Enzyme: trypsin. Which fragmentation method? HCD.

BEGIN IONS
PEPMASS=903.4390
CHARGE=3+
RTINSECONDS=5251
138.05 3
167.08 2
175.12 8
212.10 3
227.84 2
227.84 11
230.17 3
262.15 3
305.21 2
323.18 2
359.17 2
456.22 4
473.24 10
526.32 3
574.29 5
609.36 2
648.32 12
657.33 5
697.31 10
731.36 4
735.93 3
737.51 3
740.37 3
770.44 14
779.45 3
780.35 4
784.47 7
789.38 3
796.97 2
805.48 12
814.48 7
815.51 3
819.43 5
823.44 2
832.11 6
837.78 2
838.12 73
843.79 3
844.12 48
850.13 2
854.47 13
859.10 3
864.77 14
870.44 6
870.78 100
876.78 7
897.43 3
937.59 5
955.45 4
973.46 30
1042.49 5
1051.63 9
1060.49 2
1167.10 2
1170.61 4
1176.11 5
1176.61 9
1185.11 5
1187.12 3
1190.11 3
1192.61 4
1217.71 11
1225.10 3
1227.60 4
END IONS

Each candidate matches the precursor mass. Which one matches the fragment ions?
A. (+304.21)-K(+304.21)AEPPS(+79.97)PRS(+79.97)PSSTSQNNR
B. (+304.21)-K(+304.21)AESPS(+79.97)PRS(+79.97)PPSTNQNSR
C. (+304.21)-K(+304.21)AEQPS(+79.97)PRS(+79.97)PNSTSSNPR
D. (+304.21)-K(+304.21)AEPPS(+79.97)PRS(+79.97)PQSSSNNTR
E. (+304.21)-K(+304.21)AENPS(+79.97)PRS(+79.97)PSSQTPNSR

The answer is E. b and y ions matched: 3 for A, 4 for B, 4 for C, 3 for D and 11 for E.

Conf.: high
Peak annotations: y1 175.12; int(NP) 212.10; y2 262.15; tag ion 305.21; y3-NH3 359.17; y4-NH3 456.22; y4 473.24; b4++ 526.32; y5 574.29; b6-H3PO4++ 609.36; y12-H3PO4++ 648.32; y12++ 697.31; b8-H3PO4++ 735.93; b1 737.51; y14-H3PO4++ 780.35; y7 789.38; b9-H3PO4++ 819.43; parent-H3PO4+++ 870.78; parent-H2O+++ 897.43; b3 937.59; y9-H2O 955.45; y9 973.46; y10-H3PO4 1042.49; b4 1051.63; b6-H3PO4 1217.71